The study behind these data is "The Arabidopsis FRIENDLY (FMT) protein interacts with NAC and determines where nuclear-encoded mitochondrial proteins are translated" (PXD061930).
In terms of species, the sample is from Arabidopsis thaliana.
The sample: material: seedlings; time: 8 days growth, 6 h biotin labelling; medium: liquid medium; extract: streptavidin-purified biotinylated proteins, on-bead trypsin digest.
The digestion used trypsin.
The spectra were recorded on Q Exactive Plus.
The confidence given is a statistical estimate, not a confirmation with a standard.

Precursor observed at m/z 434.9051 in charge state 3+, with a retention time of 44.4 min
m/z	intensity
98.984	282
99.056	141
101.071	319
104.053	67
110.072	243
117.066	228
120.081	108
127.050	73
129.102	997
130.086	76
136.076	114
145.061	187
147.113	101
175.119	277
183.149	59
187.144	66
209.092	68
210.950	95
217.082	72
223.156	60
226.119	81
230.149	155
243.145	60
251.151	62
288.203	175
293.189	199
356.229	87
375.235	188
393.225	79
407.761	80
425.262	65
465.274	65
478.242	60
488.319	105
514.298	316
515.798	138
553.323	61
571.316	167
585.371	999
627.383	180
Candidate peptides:
  GSQTDTKPISLR, 99%
Modified residues: none | Formula: C54H95N17O20 | Calculated mass: 1301.6939 Da | Precursor error: -0.4 ppm | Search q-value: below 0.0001 | Precursor neutral mass: 1301.693 Da
Fragment matches: 101.07 (immonium Q), 117.07 (a2), 127.05 (b2-H2O), 145.06 (b2), 175.12 (y1), 217.08 (TD internal), 230.15 (TK internal), 288.20 (y2), 293.19 (y5++), 375.24 (y3), 407.76 (y7++), 465.27 (y8++), 488.32 (y4), 515.80 (y9++), 571.32 (y10-NH3++), 585.37 (y5)